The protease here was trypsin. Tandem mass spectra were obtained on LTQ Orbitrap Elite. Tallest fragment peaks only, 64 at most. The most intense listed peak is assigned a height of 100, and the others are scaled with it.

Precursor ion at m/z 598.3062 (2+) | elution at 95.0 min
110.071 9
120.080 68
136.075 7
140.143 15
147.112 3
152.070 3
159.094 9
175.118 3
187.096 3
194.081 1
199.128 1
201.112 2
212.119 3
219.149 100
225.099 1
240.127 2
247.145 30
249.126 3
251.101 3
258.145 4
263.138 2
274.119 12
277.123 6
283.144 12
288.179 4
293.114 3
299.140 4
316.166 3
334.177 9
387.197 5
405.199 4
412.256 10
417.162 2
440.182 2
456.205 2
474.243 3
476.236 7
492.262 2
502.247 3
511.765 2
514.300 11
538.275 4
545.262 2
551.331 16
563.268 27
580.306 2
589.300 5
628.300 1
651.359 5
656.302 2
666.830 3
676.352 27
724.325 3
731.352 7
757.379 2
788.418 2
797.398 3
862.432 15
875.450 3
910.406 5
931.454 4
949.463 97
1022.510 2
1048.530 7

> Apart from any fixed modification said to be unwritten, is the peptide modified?
The answer is yes: deamidation on Q9.

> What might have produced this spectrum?
#1 FVSWLSAEQ(deam)K (confidence 98%)

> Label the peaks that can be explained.
imm F at 120.080, y(1) at 147.112, imm W at 159.094, a(2) at 219.149, b(2) at 247.145, y(2)-H2O at 258.145, internal SW at 274.119, b(3)-H2O at 316.166, b(3) at 334.177, y(3) at 405.199, internal SAEQ(deam) at 417.162, y(4) at 476.236, b(4)-H2O at 502.247, y(5)-H2O at 545.262, y(5) at 563.268, p-H2O²⁺ at 589.300, y(6) at 676.352, y(7) at 862.432, y(8)-H2O at 931.454, y(8) at 949.463, y(9) at 1048.530

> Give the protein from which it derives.
F-BAR domain-containing protein (HPBE_LOCUS9834, A0A3P7ZEG5), residues 558 to 567.

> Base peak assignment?
m/z 219.149, ion a(2), the first 2 residues (FV), charge 1+, minus CO.

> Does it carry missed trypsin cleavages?
Zero.

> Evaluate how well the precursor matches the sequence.
Theoretical m/z = 598.3033, thus error = +4.8 ppm.